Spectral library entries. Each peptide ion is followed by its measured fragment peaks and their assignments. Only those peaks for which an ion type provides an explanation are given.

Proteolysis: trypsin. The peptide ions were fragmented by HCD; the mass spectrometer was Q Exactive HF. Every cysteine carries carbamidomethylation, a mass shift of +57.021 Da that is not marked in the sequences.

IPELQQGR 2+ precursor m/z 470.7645
101.071  29 [immonium Q]
102.055  28 [immonium E]
158.092  17 [y1-NH3]
175.119  77 [y1]
183.149  122 [a2]
199.108  192 [PE-CO internal]
211.144  98 [b2]
227.103  302 [PE internal]
232.141  68 [y2]
242.149  16 [LQ internal]
312.192  12 [a3]
340.186  131 [b3]
343.172  16 [y3-NH3]
360.199  110 [y3]
405.218  61 [y7-H2O++]
405.711  49 [y7-NH3++]
414.222  1000 [y7++]
468.243  25 [PELQ internal]
488.258  208 [y4]
601.341  473 [y5]
712.373  46 [y6-H2O]
713.363  26 [y6-NH3]
730.383  485 [y6]
827.438  270 [y7]
Confidence: very high, 99%

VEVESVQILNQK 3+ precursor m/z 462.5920
101.071  633 [immonium Q]
102.055  196 [immonium E]
129.103  521 [y1-H2O]
147.112  213 [y1]
201.123  529 [a2]
211.108  118 [b2-H2O]
229.118  1000 [b2]
257.160  189 [y2-H2O]
258.144  299 [y2-NH3]
275.171  186 [y2]
298.140  469 [VES-H2O internal]
316.150  260 [VES internal]
328.187  275 [b3]
372.186  202 [y3-NH3]
389.213  584 [y3]
457.232  134 [b4]
502.298  711 [y4]
526.254  299 [b5-H2O]
544.260  250 [b5]
615.382  719 [y5]
625.318  159 [b6-H2O]
726.416  378 [y6-NH3]
743.441  323 [y6]
Confidence: very high, 99%